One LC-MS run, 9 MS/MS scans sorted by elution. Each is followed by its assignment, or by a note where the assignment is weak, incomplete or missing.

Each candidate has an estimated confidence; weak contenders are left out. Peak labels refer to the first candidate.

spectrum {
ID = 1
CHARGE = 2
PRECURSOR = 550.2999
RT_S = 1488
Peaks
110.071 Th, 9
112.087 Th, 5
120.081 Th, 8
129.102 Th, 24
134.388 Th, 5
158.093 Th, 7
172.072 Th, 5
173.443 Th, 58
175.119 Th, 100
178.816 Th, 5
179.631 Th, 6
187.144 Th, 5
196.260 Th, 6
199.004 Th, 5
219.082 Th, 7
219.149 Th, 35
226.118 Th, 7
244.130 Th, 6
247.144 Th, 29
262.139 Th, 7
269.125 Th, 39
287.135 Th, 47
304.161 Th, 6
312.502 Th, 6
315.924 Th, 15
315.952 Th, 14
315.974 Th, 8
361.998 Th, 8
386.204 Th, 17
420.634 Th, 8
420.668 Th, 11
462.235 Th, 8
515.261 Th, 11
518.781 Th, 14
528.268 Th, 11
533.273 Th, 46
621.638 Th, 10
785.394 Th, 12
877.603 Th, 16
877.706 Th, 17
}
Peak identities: nothing assigned
ID: no confident match

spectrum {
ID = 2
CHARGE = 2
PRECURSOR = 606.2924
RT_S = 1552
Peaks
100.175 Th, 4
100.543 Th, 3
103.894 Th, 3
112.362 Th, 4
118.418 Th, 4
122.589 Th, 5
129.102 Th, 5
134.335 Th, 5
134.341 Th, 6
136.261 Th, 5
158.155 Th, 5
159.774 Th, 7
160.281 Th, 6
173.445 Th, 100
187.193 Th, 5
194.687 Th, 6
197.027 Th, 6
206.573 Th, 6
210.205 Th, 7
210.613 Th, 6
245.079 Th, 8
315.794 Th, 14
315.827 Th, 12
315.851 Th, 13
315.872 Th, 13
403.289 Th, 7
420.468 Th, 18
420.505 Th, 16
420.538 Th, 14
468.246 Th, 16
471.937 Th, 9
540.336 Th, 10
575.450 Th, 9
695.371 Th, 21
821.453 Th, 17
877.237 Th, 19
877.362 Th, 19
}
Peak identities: nothing assigned
ID: none found

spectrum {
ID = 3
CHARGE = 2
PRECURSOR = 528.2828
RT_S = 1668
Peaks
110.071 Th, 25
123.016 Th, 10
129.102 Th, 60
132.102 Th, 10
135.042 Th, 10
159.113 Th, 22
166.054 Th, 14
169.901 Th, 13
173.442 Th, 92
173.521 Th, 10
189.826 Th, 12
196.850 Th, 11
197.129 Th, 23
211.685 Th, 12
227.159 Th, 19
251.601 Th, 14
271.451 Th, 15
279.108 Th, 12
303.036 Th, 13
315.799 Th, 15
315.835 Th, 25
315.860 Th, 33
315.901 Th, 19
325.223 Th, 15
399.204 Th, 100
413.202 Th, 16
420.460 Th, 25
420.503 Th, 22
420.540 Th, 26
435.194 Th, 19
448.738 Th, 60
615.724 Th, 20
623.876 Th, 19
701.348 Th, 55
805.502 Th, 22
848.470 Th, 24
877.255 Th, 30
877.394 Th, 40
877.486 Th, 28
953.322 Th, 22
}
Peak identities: nothing assigned
ID: no peptide assigned

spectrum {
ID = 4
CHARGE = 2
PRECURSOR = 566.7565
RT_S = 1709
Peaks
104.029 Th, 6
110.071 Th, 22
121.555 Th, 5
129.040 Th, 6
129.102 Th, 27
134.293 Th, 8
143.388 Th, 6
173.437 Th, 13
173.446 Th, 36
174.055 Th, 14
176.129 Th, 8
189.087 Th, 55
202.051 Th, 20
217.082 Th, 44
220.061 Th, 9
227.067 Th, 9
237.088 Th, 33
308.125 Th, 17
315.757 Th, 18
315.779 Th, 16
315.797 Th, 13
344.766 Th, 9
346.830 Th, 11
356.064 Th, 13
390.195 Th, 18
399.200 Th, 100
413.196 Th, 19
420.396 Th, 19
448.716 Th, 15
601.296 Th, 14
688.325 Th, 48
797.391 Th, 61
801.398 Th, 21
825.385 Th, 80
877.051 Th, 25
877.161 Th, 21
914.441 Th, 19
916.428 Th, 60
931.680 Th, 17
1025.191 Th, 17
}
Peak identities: nothing assigned
ID: unassigned

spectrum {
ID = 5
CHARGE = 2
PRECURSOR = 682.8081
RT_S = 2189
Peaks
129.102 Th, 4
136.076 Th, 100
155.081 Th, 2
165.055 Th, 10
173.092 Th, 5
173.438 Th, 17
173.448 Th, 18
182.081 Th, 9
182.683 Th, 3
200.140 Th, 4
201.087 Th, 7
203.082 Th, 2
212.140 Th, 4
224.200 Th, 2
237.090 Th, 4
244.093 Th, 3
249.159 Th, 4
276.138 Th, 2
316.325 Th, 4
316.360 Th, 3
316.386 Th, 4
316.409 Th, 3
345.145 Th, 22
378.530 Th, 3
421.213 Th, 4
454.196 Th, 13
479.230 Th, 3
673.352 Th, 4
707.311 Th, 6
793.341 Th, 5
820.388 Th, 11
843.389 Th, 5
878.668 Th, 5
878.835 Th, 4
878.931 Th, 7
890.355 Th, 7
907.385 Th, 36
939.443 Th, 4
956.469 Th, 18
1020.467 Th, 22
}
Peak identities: {"136.08": "imm. Y", "173.09": "a2", "182.08": "y1", "201.09": "b2", "244.09": "int. EN", "276.14": "int. M(ox)K", "345.15": "y2", "454.20": "b8²⁺", "793.34": "b7", "843.39": "b8-CH4SO", "890.36": "b8-NH3", "907.39": "b8", "956.47": "b9-CH4SO", "1020.47": "b9"}
ID: AEM(ox)KSTENLYY (90%)
Calculated monoisotopic mass: 1363.5966 Da; Protein: 5'-3' DNA helicase ZGRF1 (ZGRF1, Q86YA3)

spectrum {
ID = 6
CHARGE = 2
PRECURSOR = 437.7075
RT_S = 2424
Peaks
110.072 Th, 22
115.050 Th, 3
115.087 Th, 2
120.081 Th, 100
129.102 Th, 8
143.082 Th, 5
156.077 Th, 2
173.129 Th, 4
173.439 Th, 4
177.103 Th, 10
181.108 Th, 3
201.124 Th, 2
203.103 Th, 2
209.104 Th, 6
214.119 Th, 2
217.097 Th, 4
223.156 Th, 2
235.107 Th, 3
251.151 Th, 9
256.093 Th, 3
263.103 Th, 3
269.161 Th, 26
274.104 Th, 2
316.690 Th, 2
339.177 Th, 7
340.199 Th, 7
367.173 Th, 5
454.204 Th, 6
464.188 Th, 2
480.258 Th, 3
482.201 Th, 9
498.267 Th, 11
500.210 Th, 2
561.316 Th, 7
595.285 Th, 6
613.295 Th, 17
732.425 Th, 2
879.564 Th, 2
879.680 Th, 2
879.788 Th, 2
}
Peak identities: {"110.07": "imm. H", "115.05": "b2", "120.08": "imm. F", "181.11": "int. AH-CO", "209.10": "int. AH", "235.11": "int. FD-CO", "251.15": "y2-H2O", "256.09": "int. DGT-H2O", "263.10": "int. FD", "269.16": "y2", "274.10": "int. DGT", "340.20": "y3", "367.17": "int. GTAH", "480.26": "y5-H2O", "498.27": "y5", "595.29": "y6-H2O", "613.30": "y6"}
ID: GGFDGTAHL (95%)
Calculated monoisotopic mass: 873.3981 Da; Protein: Kelch-like protein 12 (KLHL12, Q53G59)

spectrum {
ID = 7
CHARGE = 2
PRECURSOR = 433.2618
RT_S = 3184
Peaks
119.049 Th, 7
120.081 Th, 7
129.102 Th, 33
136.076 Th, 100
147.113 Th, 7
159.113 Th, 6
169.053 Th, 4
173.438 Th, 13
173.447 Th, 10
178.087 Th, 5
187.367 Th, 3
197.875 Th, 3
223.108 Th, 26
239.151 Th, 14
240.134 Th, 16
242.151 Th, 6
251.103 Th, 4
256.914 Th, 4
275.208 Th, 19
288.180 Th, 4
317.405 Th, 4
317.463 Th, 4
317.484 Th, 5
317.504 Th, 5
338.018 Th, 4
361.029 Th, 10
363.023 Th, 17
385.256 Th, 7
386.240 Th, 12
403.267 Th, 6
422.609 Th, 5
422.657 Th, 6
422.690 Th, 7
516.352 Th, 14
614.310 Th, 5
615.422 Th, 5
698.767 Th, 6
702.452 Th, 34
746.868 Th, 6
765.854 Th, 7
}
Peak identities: {"129.10": "y1-H2O", "136.08": "imm. Y", "147.11": "y1", "223.11": "a2", "242.15": "int. IQ", "251.10": "b2", "275.21": "y2", "385.26": "y3-H2O", "386.24": "y3-NH3", "403.27": "y3", "516.35": "y4", "615.42": "y5", "702.45": "y6"}
ID: YSVIQKK (80%); or YSLVQKK (10%)
More than one peptide fits the precursor and some of the fragments.

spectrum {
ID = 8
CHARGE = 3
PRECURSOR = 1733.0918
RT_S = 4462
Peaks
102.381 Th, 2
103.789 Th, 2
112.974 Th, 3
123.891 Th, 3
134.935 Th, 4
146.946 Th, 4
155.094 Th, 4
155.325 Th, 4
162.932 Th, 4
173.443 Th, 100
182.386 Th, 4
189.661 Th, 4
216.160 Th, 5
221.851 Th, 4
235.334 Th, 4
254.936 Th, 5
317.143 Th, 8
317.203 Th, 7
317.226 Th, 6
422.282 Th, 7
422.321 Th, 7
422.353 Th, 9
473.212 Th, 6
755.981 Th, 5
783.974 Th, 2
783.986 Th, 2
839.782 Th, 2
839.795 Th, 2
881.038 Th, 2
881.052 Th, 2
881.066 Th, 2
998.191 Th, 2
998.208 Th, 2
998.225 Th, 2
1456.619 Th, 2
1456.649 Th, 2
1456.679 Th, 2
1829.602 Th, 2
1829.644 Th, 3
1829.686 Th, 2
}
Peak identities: nothing assigned
ID: no peptide assigned

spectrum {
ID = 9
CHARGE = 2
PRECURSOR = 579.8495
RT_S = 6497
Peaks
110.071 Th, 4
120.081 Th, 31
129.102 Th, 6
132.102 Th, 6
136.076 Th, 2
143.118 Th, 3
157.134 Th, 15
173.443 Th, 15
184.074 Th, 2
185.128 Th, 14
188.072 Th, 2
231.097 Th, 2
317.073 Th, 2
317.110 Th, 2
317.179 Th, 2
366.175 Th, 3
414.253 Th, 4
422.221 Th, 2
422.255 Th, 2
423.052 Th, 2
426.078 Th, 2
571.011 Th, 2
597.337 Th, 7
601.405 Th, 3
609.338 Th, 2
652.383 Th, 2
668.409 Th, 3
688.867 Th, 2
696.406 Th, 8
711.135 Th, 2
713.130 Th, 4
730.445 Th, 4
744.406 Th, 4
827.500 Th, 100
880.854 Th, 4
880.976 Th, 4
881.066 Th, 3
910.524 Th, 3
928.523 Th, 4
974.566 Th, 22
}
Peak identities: {"120.08": "imm. F", "132.10": "y1", "157.13": "a2", "185.13": "b2", "414.25": "y7²⁺", "597.34": "int. PERIT", "601.41": "y5", "696.41": "int. PERITV", "730.45": "y6", "827.50": "y7", "928.52": "b8", "974.57": "y8"}
ID: ALFPERITVL (98%)
Calculated monoisotopic mass: 1157.6808 Da; Protein: Alpha-tubulin N-acetyltransferase 1 (ATAT1, Q5SQI0)

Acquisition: Sampled organism(s): Homo sapiens. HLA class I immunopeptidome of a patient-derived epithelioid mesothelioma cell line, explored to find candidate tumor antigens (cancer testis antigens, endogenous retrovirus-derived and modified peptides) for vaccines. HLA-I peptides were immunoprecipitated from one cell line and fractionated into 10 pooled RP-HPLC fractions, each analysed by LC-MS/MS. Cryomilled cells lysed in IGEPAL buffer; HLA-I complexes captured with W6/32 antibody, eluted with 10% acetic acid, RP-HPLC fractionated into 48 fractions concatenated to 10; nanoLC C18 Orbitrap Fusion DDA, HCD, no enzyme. The peptides were measured without protease digestion. The experiment used Orbitrap Fusion as its mass spectrometer.